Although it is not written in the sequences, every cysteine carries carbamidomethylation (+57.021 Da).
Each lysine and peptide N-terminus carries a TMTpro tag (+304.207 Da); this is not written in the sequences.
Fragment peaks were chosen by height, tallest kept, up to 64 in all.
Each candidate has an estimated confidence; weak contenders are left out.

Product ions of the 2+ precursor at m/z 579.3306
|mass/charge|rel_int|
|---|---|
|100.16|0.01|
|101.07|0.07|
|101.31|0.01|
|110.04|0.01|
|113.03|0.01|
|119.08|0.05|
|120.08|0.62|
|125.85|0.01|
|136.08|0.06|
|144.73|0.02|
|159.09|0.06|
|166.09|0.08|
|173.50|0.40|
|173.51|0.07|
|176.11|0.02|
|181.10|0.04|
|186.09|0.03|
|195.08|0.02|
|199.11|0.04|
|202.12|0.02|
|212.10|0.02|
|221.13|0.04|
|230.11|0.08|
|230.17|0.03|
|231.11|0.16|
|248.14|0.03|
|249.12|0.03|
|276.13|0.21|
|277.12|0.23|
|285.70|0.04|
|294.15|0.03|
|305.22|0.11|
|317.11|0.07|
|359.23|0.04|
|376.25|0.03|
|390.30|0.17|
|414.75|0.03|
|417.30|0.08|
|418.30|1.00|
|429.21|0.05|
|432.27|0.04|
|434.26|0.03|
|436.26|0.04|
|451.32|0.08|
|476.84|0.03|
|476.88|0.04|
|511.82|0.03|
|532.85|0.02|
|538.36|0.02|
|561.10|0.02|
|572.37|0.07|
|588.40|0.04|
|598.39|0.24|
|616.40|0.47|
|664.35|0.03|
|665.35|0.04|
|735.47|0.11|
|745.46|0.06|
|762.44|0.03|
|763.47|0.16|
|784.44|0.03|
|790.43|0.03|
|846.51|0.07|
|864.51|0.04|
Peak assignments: y(1) +F (166.09), y(2) +Q (294.15), b(1) +L (418.30), b(3) +PT (616.40), b(4) +F (763.47), b(5) +T (864.51), y(2)-18 (276.13), y(2)-17 (277.12), b(3)-18 (598.39), b(4)-18 (745.46), b(5)-18 (846.51), a(1) (390.30), a(3) (588.40), a(4) (735.47), int PT-18 (181.10), int PT (199.11), int TQ-28 (202.12), int TQ-18 (212.10), int TF-28 (221.13), int TQ (230.11), int TF-18 (231.11), int TF (249.12), imm Q (101.07), imm F (120.08), intact tag (305.22)
Likeliest peptide: LPTFTQF (fairly high, 95%)
Mods: only the fixed ones; Elemental formula: C50[13C]7H85N9[15N]2O14; Error: +1.2 ppm; Backbone bonds with an ion: 5 of 6; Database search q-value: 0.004; Protein match: N(4)-(beta-N-acetylglucosaminyl)-L-asparaginase (Aga, Q64191); Residues the ladder does not order: P2-T3

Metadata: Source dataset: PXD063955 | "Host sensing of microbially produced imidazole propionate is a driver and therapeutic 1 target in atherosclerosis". The sample was sourced from Mus musculus. Peptides were produced with trypsin as the protease. Measured on Orbitrap Fusion (HCD).